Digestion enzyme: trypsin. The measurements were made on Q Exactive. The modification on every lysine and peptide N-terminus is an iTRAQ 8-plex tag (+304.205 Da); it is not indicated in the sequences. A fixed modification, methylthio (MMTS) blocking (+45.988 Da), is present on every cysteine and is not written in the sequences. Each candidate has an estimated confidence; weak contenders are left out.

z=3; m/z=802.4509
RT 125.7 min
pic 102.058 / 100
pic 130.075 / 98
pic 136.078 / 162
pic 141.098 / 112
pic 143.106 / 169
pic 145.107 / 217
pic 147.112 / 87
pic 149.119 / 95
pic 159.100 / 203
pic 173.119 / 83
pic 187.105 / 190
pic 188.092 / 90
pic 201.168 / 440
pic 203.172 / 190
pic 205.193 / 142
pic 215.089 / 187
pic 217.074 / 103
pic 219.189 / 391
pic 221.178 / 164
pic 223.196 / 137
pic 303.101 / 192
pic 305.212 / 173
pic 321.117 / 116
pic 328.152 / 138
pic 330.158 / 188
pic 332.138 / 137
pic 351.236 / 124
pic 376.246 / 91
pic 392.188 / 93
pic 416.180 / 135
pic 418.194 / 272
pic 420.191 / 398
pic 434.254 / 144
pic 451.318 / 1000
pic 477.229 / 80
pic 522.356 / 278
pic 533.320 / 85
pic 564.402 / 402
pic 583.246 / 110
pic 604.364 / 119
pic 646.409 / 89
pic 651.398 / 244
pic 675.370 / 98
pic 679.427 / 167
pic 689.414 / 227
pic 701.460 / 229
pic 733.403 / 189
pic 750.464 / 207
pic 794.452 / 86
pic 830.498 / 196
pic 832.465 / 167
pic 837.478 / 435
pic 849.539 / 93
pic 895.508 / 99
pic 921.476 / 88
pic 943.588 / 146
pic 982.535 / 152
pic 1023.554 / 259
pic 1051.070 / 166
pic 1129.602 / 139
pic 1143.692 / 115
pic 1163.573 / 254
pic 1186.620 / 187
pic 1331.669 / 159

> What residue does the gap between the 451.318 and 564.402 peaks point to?
The gap equals 113.084 and corresponds to leucine or isoleucine (L/I), which has a residue mass of 113.084.

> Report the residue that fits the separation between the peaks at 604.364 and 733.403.
The residue matching the gap of 129.039 is glutamate (E), residue mass 129.043.

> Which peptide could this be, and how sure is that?
* EGLEVTDDVSIIEHLK [99%]

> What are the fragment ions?
451.318 is y1 | 564.402 is y2 | 701.460 is y3 | 351.236 is y3(2+) | 830.498 is y4 | 943.588 is y5 | 434.254 is b1 | 604.364 is b3 | 733.403 is b4 | 832.465 is b5 | 1163.573 is b8 | 921.476 is b14(2+) | 1331.669 is b10-18 | 305.212 is tag ion